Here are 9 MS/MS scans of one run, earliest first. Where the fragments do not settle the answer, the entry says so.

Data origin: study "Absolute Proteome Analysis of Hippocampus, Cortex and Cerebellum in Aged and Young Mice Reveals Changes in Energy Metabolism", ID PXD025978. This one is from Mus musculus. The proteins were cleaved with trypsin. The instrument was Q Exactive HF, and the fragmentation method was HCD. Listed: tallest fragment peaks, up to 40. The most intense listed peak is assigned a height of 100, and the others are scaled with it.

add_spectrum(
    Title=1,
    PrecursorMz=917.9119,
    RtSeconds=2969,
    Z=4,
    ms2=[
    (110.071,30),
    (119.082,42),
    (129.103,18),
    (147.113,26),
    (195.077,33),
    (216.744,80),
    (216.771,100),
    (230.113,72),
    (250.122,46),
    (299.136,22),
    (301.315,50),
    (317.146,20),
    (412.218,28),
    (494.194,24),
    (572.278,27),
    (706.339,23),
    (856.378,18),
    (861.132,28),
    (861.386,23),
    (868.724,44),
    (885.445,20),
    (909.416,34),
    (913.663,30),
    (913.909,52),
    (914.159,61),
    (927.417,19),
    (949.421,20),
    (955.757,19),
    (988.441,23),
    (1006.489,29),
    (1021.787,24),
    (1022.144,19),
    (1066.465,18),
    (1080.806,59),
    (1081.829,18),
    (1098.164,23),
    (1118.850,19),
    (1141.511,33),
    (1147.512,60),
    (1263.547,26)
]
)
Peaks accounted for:
147.113 → y1 +K
250.122 → y2 +C
494.194 → y4 +DE
706.339 → y6 +VI
1006.489 → y9 +NSV
572.278 → y10^2 +H
949.421 → y25^3
230.113 → b2 +TQ
317.146 → b3 +S
1066.465 → b9
1263.547 → b22^2
988.441 → b26^3
129.103 → y1-H2O
299.136 → b3-H2O
412.218 → b4-H2O
913.663 → precursor-NH3^4
110.071 → H immonium
913.909 → precursor-NH3^4 iso1
914.159 → precursor-NH3^4 iso2
Rank 1: TQSIYDDKN(deam)HRESNSNQCVYAAHNSVVIDECK, very weak or TQSIYDDKNHRESNSN(deam)QCVYAAHNSVVIDECK, very weak or TQSIYDDKNHRESN(deam)SNQCVYAAHNSVVIDECK, very weak

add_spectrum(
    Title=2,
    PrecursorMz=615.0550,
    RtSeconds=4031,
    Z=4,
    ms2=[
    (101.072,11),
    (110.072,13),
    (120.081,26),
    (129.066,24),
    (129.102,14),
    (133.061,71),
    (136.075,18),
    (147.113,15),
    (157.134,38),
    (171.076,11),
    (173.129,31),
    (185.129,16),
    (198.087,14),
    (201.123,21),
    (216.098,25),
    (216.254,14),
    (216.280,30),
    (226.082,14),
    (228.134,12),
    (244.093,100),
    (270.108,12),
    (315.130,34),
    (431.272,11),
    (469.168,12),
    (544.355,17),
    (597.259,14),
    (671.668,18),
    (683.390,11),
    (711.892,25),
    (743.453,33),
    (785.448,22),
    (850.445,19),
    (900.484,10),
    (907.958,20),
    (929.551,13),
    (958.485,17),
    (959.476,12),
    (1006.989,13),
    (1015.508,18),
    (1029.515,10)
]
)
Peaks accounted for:
147.113 → y1 +K
431.272 → y3 +QR
544.355 → y4 +L
743.453 → y6 +QA
929.551 → y8 +SV
683.390 → y12^2
711.892 → y13^2 +G
850.445 → y15^2 +NY
907.958 → y16^2 +D
958.485 → y17^2 +T
1015.508 → y18^2 +N
244.093 → b2 +N(deam)Q
315.130 → b3 +A
129.102 → y1-H2O
1006.989 → y18-NH3^2
226.082 → b2-H2O
216.098 → a2
157.134 → int. AL-CO
185.129 → int. AL
228.134 → int. LN
101.072 → Q immonium
110.072 → H immonium
136.075 → Y immonium
Rank 1: N(deam)QALNTDNYGHDLASVQALQRK, strong or NQ(deam)ALNTDNYGHDLASVQALQRK, very weak
Modified residues: deamidation on N1
Share of listed intensity explained: 59%
Protein match: Spectrin alpha chain, non-erythrocytic 1 (Sptan1, P16546)

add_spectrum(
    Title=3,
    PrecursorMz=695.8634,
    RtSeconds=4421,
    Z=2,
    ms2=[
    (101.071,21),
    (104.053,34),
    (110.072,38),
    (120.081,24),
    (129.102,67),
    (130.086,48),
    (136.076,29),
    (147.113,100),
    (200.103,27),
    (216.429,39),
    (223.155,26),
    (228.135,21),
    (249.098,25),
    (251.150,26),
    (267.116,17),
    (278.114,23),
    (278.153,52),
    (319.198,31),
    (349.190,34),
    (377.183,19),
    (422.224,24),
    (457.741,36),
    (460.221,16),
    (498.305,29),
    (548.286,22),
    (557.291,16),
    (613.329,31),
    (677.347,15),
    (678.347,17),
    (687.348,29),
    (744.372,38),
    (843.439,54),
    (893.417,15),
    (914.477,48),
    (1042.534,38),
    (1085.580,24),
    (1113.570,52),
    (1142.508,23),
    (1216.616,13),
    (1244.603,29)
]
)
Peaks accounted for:
147.113 → y1 +K
278.153 → y2 +M
349.190 → y3 +A
548.286 → y5 +AQ
893.417 → y8 +DMV
498.305 → b4
613.329 → b5 +D
744.372 → b6 +M
843.439 → b7 +V
422.224 → b7^2
914.477 → b8 +A
457.741 → b8^2
1042.534 → b9 +Q
1113.570 → b10 +A
557.291 → b10^2
1244.603 → b11 +M
129.102 → y1-H2O
130.086 → y1-NH3
460.221 → y4-NH3
1216.616 → y11-H2O
1085.580 → a10
687.348 → precursor-NH3^2
200.103 → int. AQ
101.071 → Q immonium
104.053 → M immonium
Rank 1: RLIDDMVAQAMK, very strong
Modified residues: none
Share of listed intensity explained: 71%
Protein match: Isocitrate dehydrogenase [NADP] cytoplasmic (Idh1, O88844)

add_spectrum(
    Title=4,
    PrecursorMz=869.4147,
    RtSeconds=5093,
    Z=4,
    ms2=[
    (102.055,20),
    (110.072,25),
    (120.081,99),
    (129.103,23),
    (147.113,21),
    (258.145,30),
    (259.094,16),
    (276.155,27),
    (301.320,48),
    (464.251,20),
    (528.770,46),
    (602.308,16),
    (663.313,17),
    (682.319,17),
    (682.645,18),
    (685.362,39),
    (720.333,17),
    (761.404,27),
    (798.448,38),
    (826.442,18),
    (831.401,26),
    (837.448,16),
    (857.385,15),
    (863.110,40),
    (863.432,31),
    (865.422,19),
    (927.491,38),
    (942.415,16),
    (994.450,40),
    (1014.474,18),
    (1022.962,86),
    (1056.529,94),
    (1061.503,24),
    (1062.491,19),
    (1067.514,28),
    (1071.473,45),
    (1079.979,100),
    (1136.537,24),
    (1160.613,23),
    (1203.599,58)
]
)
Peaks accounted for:
147.113 → y1 +K
276.155 → y2 +E
831.401 → y14^2
994.450 → y17^2 +PNN(deam)
663.313 → y17^3
1022.962 → y18^2 +G
682.319 → y18^3
1079.979 → y19^2 +N
720.333 → y19^3
1136.537 → y20^2 +I
685.362 → b6
798.448 → b7 +L
927.491 → b8 +E
464.251 → b8^2
1056.529 → b9 +E
528.770 → b9^2
1203.599 → b10 +F
602.308 → b10^2
129.103 → y1-H2O
258.145 → y2-H2O
1071.473 → y19-NH3^2
259.094 → int. EE
102.055 → E immonium
110.072 → H immonium
120.081 → F immonium
Rank 1: TNRLAELEEFINGPNN(deam)AHIQQVGDRCYDEK, weak or TNRLAELEEFINGPN(deam)NAHIQQVGDRCYDEK, very weak

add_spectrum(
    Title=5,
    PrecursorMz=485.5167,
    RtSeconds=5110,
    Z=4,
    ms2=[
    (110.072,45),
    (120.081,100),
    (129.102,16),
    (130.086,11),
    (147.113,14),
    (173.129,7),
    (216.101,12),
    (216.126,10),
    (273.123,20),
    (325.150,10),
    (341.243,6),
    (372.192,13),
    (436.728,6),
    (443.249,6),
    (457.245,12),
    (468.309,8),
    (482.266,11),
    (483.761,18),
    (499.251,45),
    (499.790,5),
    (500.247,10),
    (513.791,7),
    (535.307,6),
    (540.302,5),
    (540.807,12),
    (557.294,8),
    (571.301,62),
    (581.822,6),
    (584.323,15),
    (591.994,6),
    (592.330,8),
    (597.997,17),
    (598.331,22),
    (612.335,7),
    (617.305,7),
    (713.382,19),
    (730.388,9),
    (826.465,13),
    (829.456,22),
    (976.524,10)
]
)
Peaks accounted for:
147.113 → y1 +K
499.251 → y5
612.335 → y6 +L
713.382 → y7 +T
826.465 → y8 +L
482.266 → y9^2 +H
597.997 → y16^3
976.524 → b8
557.294 → b9^2 +H
129.102 → y1-H2O
130.086 → y1-NH3
617.305 → int. PRYAE
730.388 → int. PRYAEI
110.072 → H immonium
120.081 → F immonium
598.331 → y16^3 iso1
Rank 1: FPRYAEIVHLTLPD(-h2o)GTK, very weak or FPRYAEIVHLTLPDGT(-h2o)K, very weak

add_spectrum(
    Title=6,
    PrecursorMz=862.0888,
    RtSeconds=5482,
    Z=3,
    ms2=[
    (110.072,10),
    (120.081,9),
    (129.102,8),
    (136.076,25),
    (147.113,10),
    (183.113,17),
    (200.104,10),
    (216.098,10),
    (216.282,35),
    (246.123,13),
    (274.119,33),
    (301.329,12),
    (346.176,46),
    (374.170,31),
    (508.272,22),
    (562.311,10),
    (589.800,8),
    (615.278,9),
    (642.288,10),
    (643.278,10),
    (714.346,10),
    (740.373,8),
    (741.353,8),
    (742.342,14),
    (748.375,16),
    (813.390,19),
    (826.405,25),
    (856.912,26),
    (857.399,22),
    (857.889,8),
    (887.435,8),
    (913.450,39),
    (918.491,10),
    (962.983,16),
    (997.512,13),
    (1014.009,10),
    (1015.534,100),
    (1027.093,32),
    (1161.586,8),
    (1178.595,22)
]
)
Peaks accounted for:
147.113 → y1 +K
562.311 → y4 +RMQ
748.375 → y6 +AD
1015.534 → y9 +PGI
508.272 → y9^2
1178.595 → y10 +Y
589.800 → y10^2
813.390 → y15^2
856.912 → y16^2 +S
913.450 → y17^2 +L
962.983 → y18^2 +V
374.170 → b3 +D(-h2o)LY
129.102 → y1-H2O
642.288 → b6-H2O
741.353 → b7-H2O
742.342 → b7-NH3
183.113 → a2
346.176 → a3
216.098 → int. NT
136.076 → Y immonium
Rank 1: D(-h2o)LYANTVLSGGTTMYPGIADRMQK, very weak or D(-h2o)LYANTVLSGGTTMYPGLADRMQK, very weak

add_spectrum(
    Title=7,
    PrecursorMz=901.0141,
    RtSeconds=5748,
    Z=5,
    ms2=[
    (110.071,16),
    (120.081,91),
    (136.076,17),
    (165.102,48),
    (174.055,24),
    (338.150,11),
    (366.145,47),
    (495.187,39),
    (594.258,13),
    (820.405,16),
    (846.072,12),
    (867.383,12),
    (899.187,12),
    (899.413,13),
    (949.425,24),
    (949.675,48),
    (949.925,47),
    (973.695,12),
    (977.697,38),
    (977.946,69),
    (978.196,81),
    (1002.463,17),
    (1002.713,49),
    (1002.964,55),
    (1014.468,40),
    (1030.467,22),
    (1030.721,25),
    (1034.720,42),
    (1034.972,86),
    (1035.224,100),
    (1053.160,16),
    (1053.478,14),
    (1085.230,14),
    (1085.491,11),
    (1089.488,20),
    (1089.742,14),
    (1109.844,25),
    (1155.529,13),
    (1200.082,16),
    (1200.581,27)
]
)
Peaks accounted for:
1200.082 → y21^2
846.072 → y22^3 +H
1014.468 → y27^3
366.145 → b2 +FW(diox)
495.187 → b3 +E
594.258 → b4 +V
338.150 → a2
110.071 → H immonium
120.081 → F immonium
136.076 → Y immonium
1200.581 → y21^2 iso1
Rank 1: FW(diox)EVISDEHGIDPTGSYHGDSDLQLERINVYYNEATGNK, weak

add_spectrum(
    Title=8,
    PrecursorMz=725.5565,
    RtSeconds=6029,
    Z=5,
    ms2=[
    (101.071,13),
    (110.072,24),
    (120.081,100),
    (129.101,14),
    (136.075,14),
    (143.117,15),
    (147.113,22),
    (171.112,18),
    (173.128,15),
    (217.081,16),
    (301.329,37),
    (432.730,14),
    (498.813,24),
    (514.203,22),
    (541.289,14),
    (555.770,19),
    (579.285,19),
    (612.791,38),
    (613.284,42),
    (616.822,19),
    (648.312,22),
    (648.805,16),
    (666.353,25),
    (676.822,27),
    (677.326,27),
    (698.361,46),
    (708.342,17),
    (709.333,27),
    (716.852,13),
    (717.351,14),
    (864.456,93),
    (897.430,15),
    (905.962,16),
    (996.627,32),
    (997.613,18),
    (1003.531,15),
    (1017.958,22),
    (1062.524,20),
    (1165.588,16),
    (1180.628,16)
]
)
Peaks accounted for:
147.113 → y1 +K
666.353 → y6
864.456 → y8 +PT
432.730 → y8^2
708.342 → b6
555.770 → b10^2
612.791 → b11^2 +N
648.312 → b12^2 +A
676.822 → b13^2 +G
129.101 → y1-H2O
1017.958 → b20-NH3^2
143.117 → int. GL-CO
171.112 → int. GL
217.081 → int. TN(deam)
101.071 → Q immonium
110.072 → H immonium
120.081 → F immonium
677.326 → b13^2 iso1
Rank 1: HDREGLLSMANAGPNTN(deam)GSQFFITTVPTPHLDGK, weak or HDREGLLSMANAGPN(deam)TNGSQFFITTVPTPHLDGK, very weak

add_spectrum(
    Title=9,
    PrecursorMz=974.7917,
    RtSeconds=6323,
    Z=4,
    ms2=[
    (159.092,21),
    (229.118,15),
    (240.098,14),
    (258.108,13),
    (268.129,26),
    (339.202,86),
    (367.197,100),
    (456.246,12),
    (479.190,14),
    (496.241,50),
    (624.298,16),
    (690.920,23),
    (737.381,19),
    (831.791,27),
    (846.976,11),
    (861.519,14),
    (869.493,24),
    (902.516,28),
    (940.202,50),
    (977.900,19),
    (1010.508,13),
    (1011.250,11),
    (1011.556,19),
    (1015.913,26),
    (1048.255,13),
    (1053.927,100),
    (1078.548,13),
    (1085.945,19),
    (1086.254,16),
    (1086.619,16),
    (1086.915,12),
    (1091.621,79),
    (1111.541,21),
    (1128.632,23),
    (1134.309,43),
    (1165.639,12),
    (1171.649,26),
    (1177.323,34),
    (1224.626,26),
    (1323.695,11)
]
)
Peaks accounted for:
690.920 → y12^2
861.519 → y15^2 +LID
831.791 → y22^3
869.493 → y23^3 +I
902.516 → y24^3 +V
940.202 → y25^3 +L
977.900 → y26^3 +I
1015.913 → y27^3 +N
1053.927 → y28^3 +N
1091.621 → y29^3 +L
1134.309 → y30^3 +Q
1177.323 → y31^3 +E
268.129 → b3 +ID(-h2o)G
367.197 → b4 +V
496.241 → b5 +E
624.298 → b6 +Q
737.381 → b7 +L
1078.548 → b10 +NNI
339.202 → a4
229.118 → int. VE
240.098 → int. EQ-H2O
258.108 → int. EQ
Rank 1: ID(-h2o)GVEQLNNILVIGMTNRPDLIDEALLRPGRLEVK, very weak